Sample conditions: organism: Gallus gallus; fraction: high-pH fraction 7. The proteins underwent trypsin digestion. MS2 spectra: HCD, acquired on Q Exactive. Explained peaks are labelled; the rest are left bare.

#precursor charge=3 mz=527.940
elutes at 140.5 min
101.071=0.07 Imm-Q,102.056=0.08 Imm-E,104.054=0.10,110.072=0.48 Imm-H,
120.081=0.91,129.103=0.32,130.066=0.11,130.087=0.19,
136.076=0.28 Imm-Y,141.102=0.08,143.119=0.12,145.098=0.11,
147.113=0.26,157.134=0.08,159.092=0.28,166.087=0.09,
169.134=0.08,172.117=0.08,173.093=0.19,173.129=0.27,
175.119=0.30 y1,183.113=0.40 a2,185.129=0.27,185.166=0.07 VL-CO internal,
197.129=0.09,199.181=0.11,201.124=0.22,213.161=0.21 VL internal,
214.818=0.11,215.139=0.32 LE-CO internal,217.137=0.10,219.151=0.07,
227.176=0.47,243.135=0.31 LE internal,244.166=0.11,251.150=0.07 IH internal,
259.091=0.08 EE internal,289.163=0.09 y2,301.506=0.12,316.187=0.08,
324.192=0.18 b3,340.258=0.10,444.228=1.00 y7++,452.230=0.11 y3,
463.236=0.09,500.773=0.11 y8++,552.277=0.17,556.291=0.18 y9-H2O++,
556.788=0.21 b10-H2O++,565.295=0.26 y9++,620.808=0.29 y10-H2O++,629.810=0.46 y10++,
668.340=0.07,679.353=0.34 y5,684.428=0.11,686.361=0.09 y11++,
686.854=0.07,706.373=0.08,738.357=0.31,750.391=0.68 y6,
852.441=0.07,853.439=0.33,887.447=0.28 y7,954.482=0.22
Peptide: [Gln->pyro-Glu]-QVLEEIHANLYNR
Estimated probability: 0.99
Elemental formula: C70H108N20O22
Monoisotopic mass: 1580.7947 Da
Bonds covered: 10 of 12
Residues whose order the peaks leave open: Q1-V2, N9-L10